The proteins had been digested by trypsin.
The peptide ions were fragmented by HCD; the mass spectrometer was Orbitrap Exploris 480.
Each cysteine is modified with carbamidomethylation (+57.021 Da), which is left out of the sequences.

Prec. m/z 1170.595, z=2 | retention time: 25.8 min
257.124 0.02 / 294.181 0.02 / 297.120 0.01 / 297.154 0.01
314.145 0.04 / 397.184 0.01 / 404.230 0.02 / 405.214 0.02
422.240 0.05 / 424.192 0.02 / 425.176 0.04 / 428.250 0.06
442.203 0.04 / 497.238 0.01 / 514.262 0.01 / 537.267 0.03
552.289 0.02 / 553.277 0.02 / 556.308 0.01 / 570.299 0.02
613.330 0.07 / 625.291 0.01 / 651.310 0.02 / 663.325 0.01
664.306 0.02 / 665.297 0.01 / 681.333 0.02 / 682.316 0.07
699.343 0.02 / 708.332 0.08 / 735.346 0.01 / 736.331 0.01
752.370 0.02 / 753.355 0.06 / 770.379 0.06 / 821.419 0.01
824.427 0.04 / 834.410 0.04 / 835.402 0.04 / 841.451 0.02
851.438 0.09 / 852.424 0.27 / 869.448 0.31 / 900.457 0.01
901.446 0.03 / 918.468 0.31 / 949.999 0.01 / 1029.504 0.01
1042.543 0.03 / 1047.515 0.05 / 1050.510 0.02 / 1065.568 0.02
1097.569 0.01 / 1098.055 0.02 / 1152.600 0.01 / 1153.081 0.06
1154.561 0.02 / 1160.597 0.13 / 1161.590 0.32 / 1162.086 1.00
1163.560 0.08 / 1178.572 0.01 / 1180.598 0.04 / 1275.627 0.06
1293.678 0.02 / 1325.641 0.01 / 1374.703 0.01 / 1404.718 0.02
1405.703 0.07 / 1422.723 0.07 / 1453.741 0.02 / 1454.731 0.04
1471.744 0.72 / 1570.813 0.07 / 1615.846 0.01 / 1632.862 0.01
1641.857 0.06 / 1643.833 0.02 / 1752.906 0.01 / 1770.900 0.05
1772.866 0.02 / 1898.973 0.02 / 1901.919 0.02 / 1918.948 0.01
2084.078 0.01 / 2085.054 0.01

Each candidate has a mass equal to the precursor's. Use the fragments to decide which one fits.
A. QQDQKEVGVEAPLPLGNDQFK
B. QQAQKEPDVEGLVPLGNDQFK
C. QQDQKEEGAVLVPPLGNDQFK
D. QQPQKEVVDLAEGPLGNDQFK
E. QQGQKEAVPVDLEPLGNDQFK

Selected: E, QQGQKEAVPVDLEPLGNDQFK. Matched b and y ions stand at 13 for A, 13 for B, 14 for C, 13 for D and 32 for E.

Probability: 0.99
Peak identities: 257.124 -> b(2), 294.181 -> y(2), 297.120 -> b(3)-NH3, 314.145 -> b(3), 404.230 -> y(3)-H2O, 405.214 -> y(3)-NH3, 422.240 -> y(3), 424.192 -> b(4)-H2O, 425.176 -> b(4)-NH3, 428.250 -> internal KEAV, 442.203 -> b(4), 497.238 -> internal PLGND, 537.267 -> y(4), 552.289 -> b(5)-H2O, 553.277 -> b(5)-NH3, 570.299 -> b(5), 625.291 -> internal PLGNDQ, 651.310 -> y(5), 681.333 -> b(6)-H2O, 682.316 -> b(6)-NH3, 699.343 -> b(6), 708.332 -> y(6), 752.370 -> b(7)-H2O, 753.355 -> b(7)-NH3, 770.379 -> b(7), 821.419 -> y(7), 841.451 -> a(8), 851.438 -> b(8)-H2O, 852.424 -> b(8)-NH3, 869.448 -> b(8), 900.457 -> y(8)-H2O, 901.446 -> y(8)-NH3, 918.468 -> y(8), 949.999 -> y(17)++, 1029.504 -> y(9)-H2O, 1042.543 -> y(19)++, 1047.515 -> y(9), 1065.568 -> b(10), 1097.569 -> y(20)-H2O++, 1098.055 -> y(20)-NH3++, 1152.600 -> a(11), 1160.597 -> y(10), 1161.590 -> precursor-H2O++, 1162.086 -> precursor-NH3++, 1163.560 -> b(11)-NH3, 1180.598 -> b(11), 1275.627 -> y(11), 1293.678 -> b(12), 1374.703 -> y(12), 1404.718 -> b(13)-H2O, 1405.703 -> b(13)-NH3, 1422.723 -> b(13), 1453.741 -> y(13)-H2O, 1454.731 -> y(13)-NH3, 1471.744 -> y(13), 1570.813 -> y(14), 1615.846 -> b(15)-NH3, 1632.862 -> b(15), 1641.857 -> y(15), 1770.900 -> y(16), 1898.973 -> y(17), 1901.919 -> b(18)-NH3, 1918.948 -> b(18), 2084.078 -> y(19)